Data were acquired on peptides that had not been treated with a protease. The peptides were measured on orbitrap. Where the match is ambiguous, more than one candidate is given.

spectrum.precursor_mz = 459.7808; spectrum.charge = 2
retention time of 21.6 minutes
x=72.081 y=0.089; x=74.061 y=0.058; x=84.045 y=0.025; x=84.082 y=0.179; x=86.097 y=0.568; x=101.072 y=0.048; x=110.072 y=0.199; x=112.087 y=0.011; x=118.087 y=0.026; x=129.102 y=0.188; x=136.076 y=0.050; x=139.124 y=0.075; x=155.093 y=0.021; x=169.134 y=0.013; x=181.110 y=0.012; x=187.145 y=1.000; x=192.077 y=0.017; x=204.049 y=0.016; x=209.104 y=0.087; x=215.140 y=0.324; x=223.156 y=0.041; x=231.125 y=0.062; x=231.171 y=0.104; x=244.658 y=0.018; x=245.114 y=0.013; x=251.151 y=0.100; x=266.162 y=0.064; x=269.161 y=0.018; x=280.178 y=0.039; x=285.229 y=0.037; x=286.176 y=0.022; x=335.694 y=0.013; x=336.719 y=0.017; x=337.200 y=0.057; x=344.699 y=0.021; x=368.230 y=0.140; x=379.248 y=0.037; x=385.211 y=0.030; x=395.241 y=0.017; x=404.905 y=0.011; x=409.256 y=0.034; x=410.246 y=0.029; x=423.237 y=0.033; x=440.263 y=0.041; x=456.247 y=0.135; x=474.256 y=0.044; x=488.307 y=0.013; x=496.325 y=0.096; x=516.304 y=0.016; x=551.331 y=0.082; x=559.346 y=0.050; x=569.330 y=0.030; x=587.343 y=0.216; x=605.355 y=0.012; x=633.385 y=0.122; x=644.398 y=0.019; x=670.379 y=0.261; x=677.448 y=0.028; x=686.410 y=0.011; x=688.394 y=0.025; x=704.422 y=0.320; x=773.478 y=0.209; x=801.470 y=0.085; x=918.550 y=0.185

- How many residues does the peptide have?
  It contains 8 residues.

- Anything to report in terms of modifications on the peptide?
  No reportable modification.

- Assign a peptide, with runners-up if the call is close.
  #1 TLAHKHIV - 99%

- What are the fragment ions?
  72.081 immonium V | 74.061 a(1) | 84.082 immonium K-NH3 | 86.097 immonium L/I | 110.072 immonium H | 118.087 y(1) | 181.110 int(AH-CO) | 187.145 a(2) | 209.104 int(AH) | 215.140 b(2) | 223.156 int(HI-CO) | 231.171 y(2) | 251.151 int(HI) | 266.162 int(HK) | 286.176 b(3) | 335.694 b(6)-H2O 2+ | 337.200 int(AHK) | 344.699 b(6) 2+ | 368.230 y(3) | 379.248 int(KHI) | 395.241 a(4) | 409.256 y(7) 2+ | 423.237 b(4) | 474.256 int(AHKH) | 496.325 y(4) | 516.304 int(HKHI) | 551.331 b(5) | 633.385 y(5) | 670.379 b(6)-H2O | 688.394 b(6) | 704.422 y(6) | 773.478 a(7) | 801.470 b(7) | 918.550 prec

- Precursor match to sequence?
  The theoretical m/z is 459.7796, which gives an error of +2.6 ppm.

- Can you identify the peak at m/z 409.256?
  Ion: y(7) 2+. m/z: 409.256. Corresponds to the last 7 residues (LAHKHIV), charge 2+.